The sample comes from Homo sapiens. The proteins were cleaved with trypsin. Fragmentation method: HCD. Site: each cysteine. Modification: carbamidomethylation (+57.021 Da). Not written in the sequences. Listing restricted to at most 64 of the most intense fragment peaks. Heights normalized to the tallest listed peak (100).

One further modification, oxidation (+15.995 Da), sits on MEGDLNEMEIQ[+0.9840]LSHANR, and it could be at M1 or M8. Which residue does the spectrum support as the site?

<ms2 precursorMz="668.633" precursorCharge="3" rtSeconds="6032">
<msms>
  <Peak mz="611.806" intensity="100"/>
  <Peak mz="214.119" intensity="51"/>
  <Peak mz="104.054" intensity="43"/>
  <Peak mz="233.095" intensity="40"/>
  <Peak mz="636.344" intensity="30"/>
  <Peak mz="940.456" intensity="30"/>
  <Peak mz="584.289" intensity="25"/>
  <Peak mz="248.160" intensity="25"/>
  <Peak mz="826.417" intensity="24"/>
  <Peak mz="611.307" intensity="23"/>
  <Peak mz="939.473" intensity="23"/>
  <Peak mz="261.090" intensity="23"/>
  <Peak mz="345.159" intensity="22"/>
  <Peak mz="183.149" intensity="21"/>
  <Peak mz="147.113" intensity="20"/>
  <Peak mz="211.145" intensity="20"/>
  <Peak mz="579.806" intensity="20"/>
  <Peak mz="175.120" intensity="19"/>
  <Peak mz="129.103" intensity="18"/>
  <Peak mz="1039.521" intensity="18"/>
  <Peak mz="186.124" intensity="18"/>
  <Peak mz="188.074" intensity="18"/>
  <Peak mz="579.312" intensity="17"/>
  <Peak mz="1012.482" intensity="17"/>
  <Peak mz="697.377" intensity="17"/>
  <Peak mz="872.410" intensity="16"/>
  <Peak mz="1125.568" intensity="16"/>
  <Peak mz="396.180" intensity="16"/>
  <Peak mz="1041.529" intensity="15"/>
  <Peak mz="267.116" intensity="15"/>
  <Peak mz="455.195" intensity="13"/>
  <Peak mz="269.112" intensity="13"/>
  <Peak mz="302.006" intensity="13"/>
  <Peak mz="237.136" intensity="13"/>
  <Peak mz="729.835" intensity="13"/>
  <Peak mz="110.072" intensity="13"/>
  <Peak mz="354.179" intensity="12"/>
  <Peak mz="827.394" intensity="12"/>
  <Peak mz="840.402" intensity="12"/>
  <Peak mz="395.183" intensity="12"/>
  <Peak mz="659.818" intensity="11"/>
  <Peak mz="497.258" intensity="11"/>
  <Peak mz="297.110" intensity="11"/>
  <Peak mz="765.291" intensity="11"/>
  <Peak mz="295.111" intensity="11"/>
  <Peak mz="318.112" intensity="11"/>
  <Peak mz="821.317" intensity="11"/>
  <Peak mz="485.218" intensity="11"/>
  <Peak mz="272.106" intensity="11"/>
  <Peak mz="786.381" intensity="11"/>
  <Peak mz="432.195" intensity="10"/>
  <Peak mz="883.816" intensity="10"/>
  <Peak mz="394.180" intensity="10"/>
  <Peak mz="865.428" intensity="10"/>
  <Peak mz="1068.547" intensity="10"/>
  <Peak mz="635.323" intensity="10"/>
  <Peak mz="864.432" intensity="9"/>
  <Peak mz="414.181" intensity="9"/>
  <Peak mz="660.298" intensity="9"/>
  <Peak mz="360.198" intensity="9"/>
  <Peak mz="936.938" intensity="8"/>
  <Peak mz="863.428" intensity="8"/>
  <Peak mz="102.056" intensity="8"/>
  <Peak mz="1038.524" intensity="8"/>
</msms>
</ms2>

The modification lies on M8, hence MEGDLNEM[+15.9949]EIQ[+0.9840]LSHANR. b2 at 261.090, y12++ at 729.835 and y15++ at 872.410 can be matched with the modification on M8, but not with it on M1.

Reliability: near certain
Matched peaks:
175.120,y1
360.198,y3
497.258,y4
584.289,y5
697.377,y6
826.417,y7
1068.547,y9
729.835,y12++
786.381,y13++
872.410,y15++
936.938,y16++
261.090,b2
318.112,b3
840.402,y15-CH4SO++
233.095,a2
102.056,E immonium
104.054,M immonium
110.072,H immonium